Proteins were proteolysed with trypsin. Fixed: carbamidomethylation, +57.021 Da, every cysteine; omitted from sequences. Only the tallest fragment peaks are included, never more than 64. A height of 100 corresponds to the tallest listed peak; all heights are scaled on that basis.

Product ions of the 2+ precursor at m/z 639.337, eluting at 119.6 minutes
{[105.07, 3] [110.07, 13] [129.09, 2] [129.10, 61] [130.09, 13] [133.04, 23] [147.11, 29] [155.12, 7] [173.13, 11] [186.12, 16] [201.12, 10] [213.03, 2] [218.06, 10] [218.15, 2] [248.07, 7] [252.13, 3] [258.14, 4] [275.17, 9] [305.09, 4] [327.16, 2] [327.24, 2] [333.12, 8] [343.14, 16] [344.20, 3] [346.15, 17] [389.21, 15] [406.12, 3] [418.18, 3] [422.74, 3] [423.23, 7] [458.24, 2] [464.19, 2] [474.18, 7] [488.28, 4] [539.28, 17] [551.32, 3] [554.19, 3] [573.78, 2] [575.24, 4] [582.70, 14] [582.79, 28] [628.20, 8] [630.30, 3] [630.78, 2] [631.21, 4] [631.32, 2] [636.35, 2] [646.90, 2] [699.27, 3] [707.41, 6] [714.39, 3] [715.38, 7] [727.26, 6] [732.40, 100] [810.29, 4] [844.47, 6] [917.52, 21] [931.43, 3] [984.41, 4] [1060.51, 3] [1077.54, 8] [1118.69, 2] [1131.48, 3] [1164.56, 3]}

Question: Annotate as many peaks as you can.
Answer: 129.10 (y1-H2O+), 130.09 (y1-NH3+), 133.04 (Imm-C(cam)), 147.11 (y1+), 173.13 (a2+), 186.12 (internal-GK), 201.12 (b2+), 218.06 (internal-CG), 218.15 (y2+), 248.07 (internal-SC), 258.14 (y3-NH3+), 275.17 (y3+), 305.09 (internal-SCG), 343.14 (b3-H2O+), 344.20 (internal-PFV), 346.15 (internal-CGK), 389.21 (y4+), 418.18 (b4+), 488.28 (y5+), 539.28 (y10++), 573.78 (y11-H2O++), 582.79 (y11++), 715.38 (y7-NH3+), 732.40 (y7+), 917.52 (y9+), 1060.51 (b10+), 1077.54 (y10+)

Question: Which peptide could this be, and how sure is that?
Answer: LSCGKPFVNGAK
Probability: 0.99
Alternative assignments: none

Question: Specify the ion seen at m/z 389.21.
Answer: m/z 389.21: y4+, the last 4 residues (NGAK), charge 1+.

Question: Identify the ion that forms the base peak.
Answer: The identity of the m/z 732.40 peak is y7+: the last 7 residues (PFVNGAK), charge 1+.